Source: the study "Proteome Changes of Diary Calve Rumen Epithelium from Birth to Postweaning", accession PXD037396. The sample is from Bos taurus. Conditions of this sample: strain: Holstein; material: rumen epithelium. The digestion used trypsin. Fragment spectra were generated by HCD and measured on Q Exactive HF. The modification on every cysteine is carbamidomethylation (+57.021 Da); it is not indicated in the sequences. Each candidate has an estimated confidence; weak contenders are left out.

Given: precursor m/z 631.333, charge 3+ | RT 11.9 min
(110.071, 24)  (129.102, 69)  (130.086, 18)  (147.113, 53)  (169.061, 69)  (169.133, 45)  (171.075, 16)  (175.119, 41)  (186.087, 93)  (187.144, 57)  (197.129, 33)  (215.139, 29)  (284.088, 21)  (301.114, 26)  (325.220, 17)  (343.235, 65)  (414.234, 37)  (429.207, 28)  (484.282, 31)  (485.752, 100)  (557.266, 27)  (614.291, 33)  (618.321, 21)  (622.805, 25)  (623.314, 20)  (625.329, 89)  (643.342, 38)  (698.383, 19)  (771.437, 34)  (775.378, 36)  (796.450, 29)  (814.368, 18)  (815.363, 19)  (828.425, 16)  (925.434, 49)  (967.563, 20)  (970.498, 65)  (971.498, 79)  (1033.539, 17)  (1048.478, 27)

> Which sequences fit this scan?
GQDPVKGQDPVKGQDPVK
Certainty: 0.99
Could also be: n/a

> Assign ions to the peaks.
129.102 -> y1-H2O, 130.086 -> y1-NH3, 147.113 -> y1, 169.061 -> b2-NH3, 169.133 -> int. PV-CO, 186.087 -> b2, 197.129 -> int. PV, 284.088 -> b3-NH3, 301.114 -> b3, 343.235 -> y3, 429.207 -> int. KGQD, 484.282 -> y9^2, 625.329 -> b6, 643.342 -> y6, 698.383 -> y13^2, 771.437 -> y7, 775.378 -> b15^2, 796.450 -> y15^2, 925.434 -> b9, 967.563 -> y9